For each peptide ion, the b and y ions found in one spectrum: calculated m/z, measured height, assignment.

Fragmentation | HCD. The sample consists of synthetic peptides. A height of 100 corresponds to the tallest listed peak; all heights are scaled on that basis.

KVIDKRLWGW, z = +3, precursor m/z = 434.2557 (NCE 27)
205.097	52	y(1)
228.171	5	b(2)
262.119	37	y(2)
341.255	2	b(3)
370.742	3	b(6)++
423.243	91	y(6)++
427.285	5	b(7)++
448.198	4	y(3)
456.282	22	b(4)
480.756	11	y(7)++
520.324	19	b(8)++
537.298	58	y(8)++
548.835	50	b(9)++
584.377	6	b(5)
586.832	100	y(9)++
717.383	4	y(5)
845.478	3	y(6)
960.505	10	y(7)

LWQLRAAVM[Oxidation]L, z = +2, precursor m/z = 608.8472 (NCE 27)
132.102	18	y(1)
279.137	64	y(2)
300.171	52	b(2)
378.206	15	y(3)
420.248	4	b(7)++
428.229	14	b(3)
469.782	11	b(8)++
543.300	30	b(9)++
552.305	9	y(9)++
676.381	16	y(6)
697.414	9	b(5)
768.452	9	b(6)
789.465	38	y(7)
839.489	31	b(7)
917.524	100	y(8)
938.557	79	b(8)
1085.592	16	b(9)
1103.603	11	y(9)

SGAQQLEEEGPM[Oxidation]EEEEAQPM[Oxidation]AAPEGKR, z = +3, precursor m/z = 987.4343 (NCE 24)
145.061	6	b(2)
175.119	7	y(1)
216.098	22	b(3)
329.188	1	y(6)++
344.156	40	b(4)
360.235	6	y(3)
472.215	37	b(5)
486.750	100	y(9)++
550.779	4	y(10)++
585.299	42	b(6)
586.331	31	y(5)
650.819	4	y(12)++
657.368	11	y(6)
714.342	23	b(7)
715.341	11	y(13)++
728.405	8	y(7)
779.862	5	y(14)++
843.384	14	b(8)
844.383	10	y(15)++
875.440	3	y(8)
966.427	47	y(17)++
972.427	5	b(9)
972.493	43	y(9)
994.938	87	y(18)++
1029.448	8	b(10)
1059.459	40	y(19)++
1100.552	5	y(10)
1123.981	52	y(20)++
1171.589	4	y(11)
1188.502	87	y(21)++
1245.044	64	y(22)++
1273.536	2	b(12)
1309.073	32	y(23)++
1373.103	2	y(24)++
1402.579	1	b(13)
1429.674	1	y(13)
1531.622	2	b(14)
1660.664	2	b(15)
1860.744	2	b(17)
1988.803	5	b(18)

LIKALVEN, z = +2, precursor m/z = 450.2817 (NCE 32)
133.061	100	y(1)
227.175	11	b(2)
262.103	11	y(2)
355.270	4	b(3)
361.172	3	y(3)
426.307	19	b(4)
474.256	2	y(4)
539.392	22	b(5)
545.293	2	y(5)
638.460	16	b(6)
673.388	54	y(6)
767.503	5	b(7)
786.472	11	y(7)

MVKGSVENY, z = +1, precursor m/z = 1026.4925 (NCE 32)
231.116	17	b(2)
296.124	15	y(2)
359.211	11	b(3)
416.233	32	b(4)
425.167	7	y(3)
503.265	45	b(5)
602.333	44	b(6)
731.376	28	b(7)
796.384	100	y(7)
845.419	28	b(8)
895.452	9	y(8)